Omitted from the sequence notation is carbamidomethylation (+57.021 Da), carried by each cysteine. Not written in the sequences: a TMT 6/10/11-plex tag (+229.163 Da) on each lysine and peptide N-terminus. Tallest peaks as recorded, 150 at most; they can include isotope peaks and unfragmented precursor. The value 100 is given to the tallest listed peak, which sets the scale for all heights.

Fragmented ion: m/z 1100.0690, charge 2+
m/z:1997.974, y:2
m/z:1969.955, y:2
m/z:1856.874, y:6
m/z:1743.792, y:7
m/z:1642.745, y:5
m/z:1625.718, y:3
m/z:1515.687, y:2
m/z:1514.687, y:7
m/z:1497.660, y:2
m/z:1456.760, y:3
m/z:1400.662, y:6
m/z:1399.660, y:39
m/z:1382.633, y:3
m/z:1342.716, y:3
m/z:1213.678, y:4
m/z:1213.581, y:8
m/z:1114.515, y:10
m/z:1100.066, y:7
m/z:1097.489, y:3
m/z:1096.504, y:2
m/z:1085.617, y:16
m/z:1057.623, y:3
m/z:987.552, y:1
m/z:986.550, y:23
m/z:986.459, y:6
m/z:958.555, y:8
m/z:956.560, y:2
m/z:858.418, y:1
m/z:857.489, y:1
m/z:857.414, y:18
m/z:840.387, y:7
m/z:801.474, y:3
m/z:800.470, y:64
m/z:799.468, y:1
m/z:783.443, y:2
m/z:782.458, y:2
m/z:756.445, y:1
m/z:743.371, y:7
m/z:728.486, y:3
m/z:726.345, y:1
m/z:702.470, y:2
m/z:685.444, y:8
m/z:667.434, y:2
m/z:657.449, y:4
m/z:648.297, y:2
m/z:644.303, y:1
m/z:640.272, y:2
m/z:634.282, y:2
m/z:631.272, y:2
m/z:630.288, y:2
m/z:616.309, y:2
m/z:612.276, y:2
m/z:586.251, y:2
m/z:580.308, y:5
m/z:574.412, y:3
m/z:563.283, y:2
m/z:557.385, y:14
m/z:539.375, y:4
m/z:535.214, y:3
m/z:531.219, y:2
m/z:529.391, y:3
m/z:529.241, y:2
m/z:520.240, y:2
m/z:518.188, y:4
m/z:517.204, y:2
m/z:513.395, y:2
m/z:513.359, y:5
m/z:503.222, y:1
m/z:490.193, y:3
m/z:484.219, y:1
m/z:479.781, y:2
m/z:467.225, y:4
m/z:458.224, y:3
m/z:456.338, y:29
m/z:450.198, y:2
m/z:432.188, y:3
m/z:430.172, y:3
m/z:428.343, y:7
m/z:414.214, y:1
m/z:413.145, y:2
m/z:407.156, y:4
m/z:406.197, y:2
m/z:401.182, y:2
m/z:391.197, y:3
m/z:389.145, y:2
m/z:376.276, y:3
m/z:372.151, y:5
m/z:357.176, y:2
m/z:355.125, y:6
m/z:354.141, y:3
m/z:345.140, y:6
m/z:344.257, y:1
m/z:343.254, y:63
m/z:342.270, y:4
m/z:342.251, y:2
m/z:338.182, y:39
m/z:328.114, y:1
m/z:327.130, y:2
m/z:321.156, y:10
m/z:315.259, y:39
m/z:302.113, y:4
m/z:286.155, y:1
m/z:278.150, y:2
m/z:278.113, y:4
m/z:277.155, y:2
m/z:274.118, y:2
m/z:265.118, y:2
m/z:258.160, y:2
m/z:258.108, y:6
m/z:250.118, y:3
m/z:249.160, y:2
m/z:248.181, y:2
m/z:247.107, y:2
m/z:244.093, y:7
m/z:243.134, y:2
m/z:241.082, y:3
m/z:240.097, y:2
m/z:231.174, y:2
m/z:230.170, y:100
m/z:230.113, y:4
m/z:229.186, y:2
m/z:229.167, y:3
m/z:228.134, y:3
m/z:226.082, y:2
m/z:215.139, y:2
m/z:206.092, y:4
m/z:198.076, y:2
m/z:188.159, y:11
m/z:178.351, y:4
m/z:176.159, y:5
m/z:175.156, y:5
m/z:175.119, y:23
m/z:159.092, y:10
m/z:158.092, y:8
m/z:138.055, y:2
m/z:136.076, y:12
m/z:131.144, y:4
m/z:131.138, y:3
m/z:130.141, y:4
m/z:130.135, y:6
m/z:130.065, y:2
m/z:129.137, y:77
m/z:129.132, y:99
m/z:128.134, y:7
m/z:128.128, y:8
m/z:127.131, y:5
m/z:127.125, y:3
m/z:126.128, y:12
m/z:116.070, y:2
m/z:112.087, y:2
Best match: LLTQDWVQENYLEYR (confidence 99%)
Mods: only the fixed ones
Molecular formula: C98[13C]4H152N23[15N]O30
Calculated mass: 2198.1211 Da
Precursor error: +1.1 ppm
Intensity explained: 88%
Backbone bonds with an ion: 14 of 14
Precursor neutral mass: 2198.123 Da
Order not shown by the fragments: none
Assignments:
| m/z | ion |
|---|---|
| 112.087 | immonium R-NH3 |
| 126.128 | reporter ion |
| 127.125 | reporter ion |
| 127.131 | reporter ion |
| 128.128 | reporter ion |
| 128.134 | reporter ion |
| 129.132 | reporter ion |
| 129.137 | reporter ion |
| 130.135 | reporter ion |
| 130.141 | reporter ion |
| 131.138 | reporter ion |
| 131.144 | reporter ion |
| 136.076 | immonium Y |
| 158.092 | y1-NH3 |
| 159.092 | immonium W |
| 175.119 | y1 |
| 215.139 | int(LT) |
| 228.134 | int(VQ) |
| 230.113 | int(TQ) |
| 230.170 | tag ion |
| 231.174 | tag ion M+1 |
| 240.097 | int(QE-H2O) |
| 243.134 | int(LE) |
| 244.093 | int(QD) |
| 249.160 | int(YL-CO) |
| 250.118 | int(NY-CO) |
| 258.108 | int(QE) |
| 258.160 | int(WV-CO) |
| 274.118 | int(DW-CO) |
| 277.155 | int(YL) |
| 278.113 | int(NY) |
| 286.155 | int(WV) |
| 302.113 | int(DW) |
| 315.259 | a1 |
| 321.156 | y2-NH3 |
| 327.130 | int(TQD-H2O) |
| 338.182 | y2 |
| 343.254 | b1 |
| 344.257 | b1 M+1 |
| 345.140 | int(TQD) |
| 354.141 | int(QEN-H2O) |
| 357.176 | int(VQE) |
| 372.151 | int(QEN) |
| 389.145 | int(ENY-H2O) |
| 391.197 | int(NYL) |
| 401.182 | int(DWV) |
| 406.197 | int(YLE) |
| 407.156 | int(ENY) |
| 414.214 | int(WVQ) |
| 428.343 | a2 |
| 430.172 | int(QDW) |
| 450.198 | y3-NH3 |
| 456.338 | b2 |
| 458.224 | int(LTQD) |
| 467.225 | y3 |
| 520.240 | int(ENYL) |
| 529.241 | int(QDWV) |
| 529.391 | a3 |
| 531.219 | int(TQDW) |
| 535.214 | int(QENY) |
| 539.375 | b3-H2O |
| 557.385 | b3 |
| 563.283 | y4-NH3 |
| 580.308 | y4 |
| 657.449 | a4 |
| 667.434 | b4-H2O |
| 685.444 | b4 |
| 726.345 | y5-NH3 |
| 743.371 | y5 |
| 782.458 | b5-H2O |
| 783.443 | b5-NH3 |
| 800.470 | b5 |
| 801.474 | b5 M+1 |
| 840.387 | y6-NH3 |
| 857.414 | y6 |
| 858.418 | y6 M+1 |
| 958.555 | a6 |
| 986.459 | y7 |
| 986.550 | b6 |
| 987.552 | b6 M+1 |
| 1057.623 | a7 |
| 1085.617 | b7 |
| 1096.504 | y8-H2O |
| 1097.489 | y8-NH3 |
| 1100.066 | prec^2 |
| 1114.515 | y8 |
| 1213.581 | y9 |
| 1213.678 | b8 |
| 1342.716 | b9 |
| 1382.633 | y10-NH3 |
| 1399.660 | y10 |
| 1400.662 | y10 M+1 |
| 1456.760 | b10 |
| 1497.660 | y11-NH3 |
| 1514.687 | y11 |
| 1515.687 | y11 M+1 |
| 1625.718 | y12-NH3 |
| 1642.745 | y12 |
| 1743.792 | y13 |
| 1856.874 | y14 |

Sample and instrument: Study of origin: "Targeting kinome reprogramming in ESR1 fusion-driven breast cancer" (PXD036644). Species listed for the study: Homo sapiens and Mus musculus. Recorded for this sample: material: patient-derived xenograft tumor; clinical group: ER-positive breast cancer; fraction: 05. Proteolysis: trypsin. Instrument = LTQ Orbitrap; fragmentation = HCD.